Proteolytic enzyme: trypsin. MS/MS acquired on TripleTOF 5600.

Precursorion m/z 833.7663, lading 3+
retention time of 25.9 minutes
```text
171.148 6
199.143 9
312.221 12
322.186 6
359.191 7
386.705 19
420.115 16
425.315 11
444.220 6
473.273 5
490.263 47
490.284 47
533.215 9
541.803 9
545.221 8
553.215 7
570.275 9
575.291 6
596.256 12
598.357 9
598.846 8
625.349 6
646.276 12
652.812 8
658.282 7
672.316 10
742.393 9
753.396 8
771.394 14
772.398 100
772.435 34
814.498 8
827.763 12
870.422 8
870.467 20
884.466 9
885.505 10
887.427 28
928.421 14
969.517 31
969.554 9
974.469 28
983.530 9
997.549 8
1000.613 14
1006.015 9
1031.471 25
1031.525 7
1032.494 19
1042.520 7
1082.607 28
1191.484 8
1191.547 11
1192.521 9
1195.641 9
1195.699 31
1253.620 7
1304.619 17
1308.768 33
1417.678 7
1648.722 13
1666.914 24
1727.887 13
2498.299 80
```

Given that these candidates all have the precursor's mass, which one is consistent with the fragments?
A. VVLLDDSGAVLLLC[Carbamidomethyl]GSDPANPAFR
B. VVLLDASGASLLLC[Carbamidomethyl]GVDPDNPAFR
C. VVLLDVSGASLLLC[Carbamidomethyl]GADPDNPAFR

A - VVLLDDSGAVLLLC[Carbamidomethyl]GSDPANPAFR.

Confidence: confident, 99%
Ions assigned: {"772.398": "y(7)", "490.284": "y(4)", "1308.768": "b(13)", "969.517": "b(10)", "1195.699": "b(12)", "1082.607": "b(11)", "974.469": "y(9)", "887.427": "y(8)", "1031.471": "y(10)", "870.467": "b(9)", "386.705": "y(7)++", "1304.619": "y(12)", "420.115": "int C[Carbamidomethyl]GSD", "1727.887": "b(17)", "312.221": "b(3)", "596.256": "y(11)++", "827.763": "p-H2O+++", "1191.547": "y(11)", "425.315": "b(4)", "199.143": "b(2)", "742.393": "b(7)", "652.812": "y(12)++", "870.422": "y(8)-NH3", "1417.678": "y(13)", "171.148": "a(2)", "322.186": "y(2)", "444.220": "y(8)++"}